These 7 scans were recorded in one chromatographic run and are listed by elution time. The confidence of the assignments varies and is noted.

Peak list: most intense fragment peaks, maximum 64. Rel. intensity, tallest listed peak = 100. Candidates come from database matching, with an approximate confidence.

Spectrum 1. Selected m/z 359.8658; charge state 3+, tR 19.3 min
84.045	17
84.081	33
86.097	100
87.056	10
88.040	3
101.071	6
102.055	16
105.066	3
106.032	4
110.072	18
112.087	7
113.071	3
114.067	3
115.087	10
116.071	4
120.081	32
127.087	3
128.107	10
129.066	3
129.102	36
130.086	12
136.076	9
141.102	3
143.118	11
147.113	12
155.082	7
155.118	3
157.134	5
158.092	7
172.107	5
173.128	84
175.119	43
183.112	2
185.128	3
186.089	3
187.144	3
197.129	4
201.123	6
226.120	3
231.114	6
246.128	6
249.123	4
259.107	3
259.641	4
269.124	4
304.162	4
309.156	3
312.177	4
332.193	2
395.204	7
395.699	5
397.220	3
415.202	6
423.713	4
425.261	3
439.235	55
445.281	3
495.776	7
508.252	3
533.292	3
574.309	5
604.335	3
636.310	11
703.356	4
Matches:
* KENRFVER (prob. 80%)
* another sequence or form (prob. 20%)
Precursor neutral mass: 1076.576 Da
Peaks accounted for:
175.119: y1
304.162: y2
158.092: y1-NH3
84.045: imm. E-H2O
84.081: imm. K-NH3
87.056: imm. N
102.055: imm. E
112.087: imm. R-NH3
120.081: imm. F

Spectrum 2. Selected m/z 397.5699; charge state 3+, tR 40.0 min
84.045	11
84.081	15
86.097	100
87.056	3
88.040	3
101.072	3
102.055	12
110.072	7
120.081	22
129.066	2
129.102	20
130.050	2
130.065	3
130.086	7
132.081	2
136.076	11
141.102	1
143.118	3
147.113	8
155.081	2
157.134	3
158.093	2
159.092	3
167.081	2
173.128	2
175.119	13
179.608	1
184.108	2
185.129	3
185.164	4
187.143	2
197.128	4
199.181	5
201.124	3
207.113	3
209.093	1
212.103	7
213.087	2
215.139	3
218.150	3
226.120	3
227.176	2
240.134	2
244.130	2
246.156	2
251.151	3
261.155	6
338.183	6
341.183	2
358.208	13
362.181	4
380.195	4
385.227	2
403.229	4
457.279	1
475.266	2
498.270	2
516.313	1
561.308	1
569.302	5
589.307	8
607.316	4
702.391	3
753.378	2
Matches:
* ELHINLIPNK (prob. 99%)
Monoisotopic mass: 1189.6819 Da
Intensity explained: 65%
Bonds covered: 5 of 9
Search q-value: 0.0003
Precursor neutral mass: 1189.688 Da
Peaks accounted for:
147.113: y1
261.155: y2
358.208: y3
179.608: y3++
380.195: b3
607.316: b5
129.102: y1-H2O
130.086: y1-NH3
244.130: y2-NH3
341.183: y3-NH3
362.181: b3-H2O
475.266: b4-H2O
589.307: b5-H2O
702.391: b6-H2O
102.055: a1
215.139: a2
184.108: int. PN-CO
199.181: int. LI-CO
212.103: int. PN
227.176: int. LI
251.151: int. LH
84.045: imm. E-H2O
84.081: imm. K-NH3
86.097: imm. L/I
87.056: imm. N
110.072: imm. H

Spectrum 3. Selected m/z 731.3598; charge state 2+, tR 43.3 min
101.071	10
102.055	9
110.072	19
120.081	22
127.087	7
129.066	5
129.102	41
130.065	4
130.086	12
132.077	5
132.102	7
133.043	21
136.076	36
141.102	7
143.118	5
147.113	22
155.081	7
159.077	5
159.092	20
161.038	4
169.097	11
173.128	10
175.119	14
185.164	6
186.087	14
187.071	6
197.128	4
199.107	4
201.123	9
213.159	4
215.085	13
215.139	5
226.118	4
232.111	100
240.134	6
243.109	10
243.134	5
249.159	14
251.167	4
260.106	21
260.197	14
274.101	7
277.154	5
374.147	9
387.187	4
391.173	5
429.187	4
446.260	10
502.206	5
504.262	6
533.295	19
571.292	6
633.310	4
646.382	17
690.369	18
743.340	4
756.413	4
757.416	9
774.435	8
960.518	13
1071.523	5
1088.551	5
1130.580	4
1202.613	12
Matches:
* C(+57.02)VNQWQLSGELK (prob. 99%)
Monoisotopic mass: 1460.7082 Da
Intensity explained: 60%
Bonds covered: 9 of 11
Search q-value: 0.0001
Precursor neutral mass: 1460.705 Da
Peaks accounted for:
147.113: y1
260.197: y2
446.260: y4
533.295: y5
646.382: y6
774.435: y7
960.518: y8
1202.613: y10
260.106: b2
374.147: b3
502.206: b4
129.102: y1-H2O
130.086: y1-NH3
757.416: y7-NH3
133.043: a1
232.111: a2
159.077: int. GE-CO
173.128: int. LS-CO
187.071: int. GE
201.123: int. LS
215.139: int. EL-CO
243.109: int. NQ
243.134: int. EL
274.101: int. SGE
387.187: int. LSGE
429.187: int. NQW
101.071: imm. Q
102.055: imm. E
159.092: imm. W

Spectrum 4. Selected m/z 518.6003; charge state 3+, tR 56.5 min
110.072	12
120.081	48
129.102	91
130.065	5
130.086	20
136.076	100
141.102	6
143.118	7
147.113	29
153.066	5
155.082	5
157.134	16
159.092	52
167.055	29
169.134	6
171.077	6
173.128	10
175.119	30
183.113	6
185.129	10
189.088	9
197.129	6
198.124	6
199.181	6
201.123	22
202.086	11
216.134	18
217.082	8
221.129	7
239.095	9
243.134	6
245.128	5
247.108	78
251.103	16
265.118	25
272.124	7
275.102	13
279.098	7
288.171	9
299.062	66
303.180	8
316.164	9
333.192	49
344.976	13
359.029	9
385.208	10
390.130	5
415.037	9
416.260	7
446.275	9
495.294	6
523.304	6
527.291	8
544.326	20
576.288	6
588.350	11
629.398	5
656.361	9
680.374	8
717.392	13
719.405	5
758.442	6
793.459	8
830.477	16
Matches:
* EYDTSKIEAAIWK (prob. 99%)
Monoisotopic mass: 1552.7773 Da
Intensity explained: 43%
Bonds covered: 7 of 12
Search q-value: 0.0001
Precursor neutral mass: 1552.779 Da
Peaks accounted for:
147.113: y1
333.192: y2
446.275: y3
588.350: y5
717.392: y6
830.477: y7
523.304: y9++
129.102: y1-H2O
130.086: y1-NH3
316.164: y2-NH3
275.102: b2-H2O
390.130: b3-H2O
265.118: a2
272.124: int. EAA
385.208: int. IEAA
136.076: imm. Y
159.092: imm. W

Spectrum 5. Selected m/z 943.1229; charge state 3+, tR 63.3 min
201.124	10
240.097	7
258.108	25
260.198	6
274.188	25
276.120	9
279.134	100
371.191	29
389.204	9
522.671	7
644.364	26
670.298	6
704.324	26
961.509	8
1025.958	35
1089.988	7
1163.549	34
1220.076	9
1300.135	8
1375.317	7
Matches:
* TSSIIFKC(+57.02)DEDEDIGRPQVFSEVR (prob. 90%)
Monoisotopic mass: 2826.3494 Da
Intensity explained: 58%
Bonds covered: 8 of 23
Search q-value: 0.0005
Precursor neutral mass: 2826.347 Da
Peaks accounted for:
274.188: y2
961.509: y8
644.364: y11++
1025.958: y17++
1089.988: y18++
1163.549: y19++
1220.076: y20++
276.120: b3
389.204: b4
258.108: b3-H2O
371.191: b4-H2O
201.124: int. SI

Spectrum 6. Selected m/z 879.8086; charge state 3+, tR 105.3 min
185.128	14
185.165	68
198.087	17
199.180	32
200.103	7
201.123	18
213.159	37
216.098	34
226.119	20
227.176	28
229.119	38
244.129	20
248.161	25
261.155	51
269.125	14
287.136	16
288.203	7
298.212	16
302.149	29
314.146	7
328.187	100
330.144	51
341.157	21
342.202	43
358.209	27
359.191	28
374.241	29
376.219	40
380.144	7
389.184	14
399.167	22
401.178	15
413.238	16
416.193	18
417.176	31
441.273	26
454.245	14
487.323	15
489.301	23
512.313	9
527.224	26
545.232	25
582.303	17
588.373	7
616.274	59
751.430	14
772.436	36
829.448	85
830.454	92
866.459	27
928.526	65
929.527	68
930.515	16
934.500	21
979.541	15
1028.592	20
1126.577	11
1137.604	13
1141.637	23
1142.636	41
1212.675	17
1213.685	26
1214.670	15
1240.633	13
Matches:
* VIDLLAIDKDSGPYGTIDYTIINK (prob. 90%)
Monoisotopic mass: 2636.3949 Da
Intensity explained: 30%
Bonds covered: 11 of 23
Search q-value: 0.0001
Precursor neutral mass: 2636.404 Da
Peaks accounted for:
261.155: y2
374.241: y3
487.323: y4
588.373: y5
751.430: y6
376.219: y6++
866.459: y7
979.541: y8
1137.604: y10
213.159: b2
328.187: b3
441.273: b4
244.129: y2-NH3
185.165: a2
298.212: int. LLA
342.202: int. IDL
380.144: int. DYT
413.238: int. DLLA

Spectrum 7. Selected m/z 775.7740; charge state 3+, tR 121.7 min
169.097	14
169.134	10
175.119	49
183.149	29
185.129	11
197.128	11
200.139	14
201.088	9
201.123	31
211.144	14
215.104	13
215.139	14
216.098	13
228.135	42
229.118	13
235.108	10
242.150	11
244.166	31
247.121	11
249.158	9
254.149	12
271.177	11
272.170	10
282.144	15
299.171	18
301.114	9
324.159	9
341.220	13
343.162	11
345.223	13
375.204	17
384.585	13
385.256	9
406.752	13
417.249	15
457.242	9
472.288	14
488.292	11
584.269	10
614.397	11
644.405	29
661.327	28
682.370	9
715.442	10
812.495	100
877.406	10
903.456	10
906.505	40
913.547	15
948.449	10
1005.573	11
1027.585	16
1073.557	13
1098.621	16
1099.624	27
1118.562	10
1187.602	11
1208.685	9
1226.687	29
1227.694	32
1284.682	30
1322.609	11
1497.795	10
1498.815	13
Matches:
* VDQGLFVQLVQANTPASLVGLR (prob. 99%)
Monoisotopic mass: 2324.2852 Da
Intensity explained: 42%
Bonds covered: 11 of 21
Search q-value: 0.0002
Precursor neutral mass: 2324.300 Da
Peaks accounted for:
175.119: y1
345.223: y3
644.405: y6
715.442: y7
812.495: y8
406.752: y8++
913.547: y9
1027.585: y10
1098.621: y11
1226.687: y12
215.104: b2
343.162: b3
1099.624: b10
1227.694: b11
271.177: y2-NH3
1208.685: y12-H2O
299.171: int. QGL
301.114: int. DQG
341.220: int. VQL
375.204: int. FVQ
417.249: int. GLFV

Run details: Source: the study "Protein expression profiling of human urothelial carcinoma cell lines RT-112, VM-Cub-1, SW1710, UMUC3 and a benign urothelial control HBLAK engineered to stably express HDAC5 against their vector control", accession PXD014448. Sample from Homo sapiens. The sample: strain: HBLAK; material: cultured cells; genotype: empty vector control; health: benign urothelial; medium: CnT-Prime epithelial culture medium. Digestion: trypsin. Recorded with HCD fragmentation (instrument: Q Exactive).